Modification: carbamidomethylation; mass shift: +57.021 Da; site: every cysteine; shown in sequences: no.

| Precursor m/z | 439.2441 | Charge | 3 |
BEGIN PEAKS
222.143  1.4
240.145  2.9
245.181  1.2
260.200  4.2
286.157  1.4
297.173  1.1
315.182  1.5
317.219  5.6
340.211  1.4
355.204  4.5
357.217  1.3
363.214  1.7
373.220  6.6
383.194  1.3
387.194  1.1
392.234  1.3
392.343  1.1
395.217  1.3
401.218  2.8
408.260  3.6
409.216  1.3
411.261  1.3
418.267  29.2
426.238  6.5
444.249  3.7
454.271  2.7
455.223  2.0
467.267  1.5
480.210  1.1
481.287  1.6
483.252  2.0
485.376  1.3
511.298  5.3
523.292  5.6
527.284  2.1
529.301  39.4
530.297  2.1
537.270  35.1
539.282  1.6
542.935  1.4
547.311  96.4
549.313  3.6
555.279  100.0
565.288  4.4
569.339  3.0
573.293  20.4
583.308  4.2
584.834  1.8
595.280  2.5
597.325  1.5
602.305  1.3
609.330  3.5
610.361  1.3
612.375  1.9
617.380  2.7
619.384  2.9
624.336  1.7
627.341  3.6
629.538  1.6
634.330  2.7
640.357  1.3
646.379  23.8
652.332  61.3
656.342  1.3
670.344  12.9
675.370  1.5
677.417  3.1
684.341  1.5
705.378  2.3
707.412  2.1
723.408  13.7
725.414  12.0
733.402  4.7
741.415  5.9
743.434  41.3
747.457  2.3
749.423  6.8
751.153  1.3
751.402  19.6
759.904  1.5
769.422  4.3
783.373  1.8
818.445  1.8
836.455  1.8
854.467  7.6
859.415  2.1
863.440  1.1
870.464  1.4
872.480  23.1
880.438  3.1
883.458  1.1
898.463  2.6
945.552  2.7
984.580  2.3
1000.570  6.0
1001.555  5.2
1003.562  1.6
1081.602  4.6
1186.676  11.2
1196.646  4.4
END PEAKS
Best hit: ESVKEPVQ[+0.9840]TGLK
ID confidence: 0.99
Modified residues: deamidation on Q8; Matched intensity: 72%; Backbone bonds with an ion: 9 of 11; Protein's organism: Phytophthora nicotianae; Order not fixed by the main ion series: S2-V3, L11-K12
Matched peaks:
- 555.279: b5-H2O
- 547.311: y5
- 652.332: b6-H2O
- 743.434: y7
- 529.301: y5-H2O
- 418.267: y4
- 646.379: y6
- 872.480: y8
- 573.293: b5
- 751.402: b7-H2O
- 670.344: b6
- 725.414: y7-H2O
- 1186.676: y11
- 854.467: y8-H2O
- 426.238: b4-H2O
- 1000.570: y9
- 741.415: a7
- 317.219: y3
- 769.422: b7
- 260.200: y2
- 444.249: b4
- 880.438: b8-H2O
- 454.271: int(VKEP)
- 898.463: b8
- 584.834: y11-H2O²⁺
- 363.214: y7-H2O²⁺
- 597.325: int(PVQ[+0.9840]TGL)
- 315.182: y6-NH3²⁺
- 870.464: a8
- 357.217: int(VKE)

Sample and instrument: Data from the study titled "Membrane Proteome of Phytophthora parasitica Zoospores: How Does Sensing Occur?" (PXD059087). Source species: Phytophthora nicotianae. Recorded for this sample: material: zoospore flagella membrane fraction; time: zoospore stage; medium: V8 liquid medium, then 2% water agar for 7 days, zoospores released in water; extract: membrane-enriched (Mem-PER), SDS-PAGE gel band in-gel tryptic digest. The proteins were cleaved with trypsin. These spectra were measured on timsTOF Pro.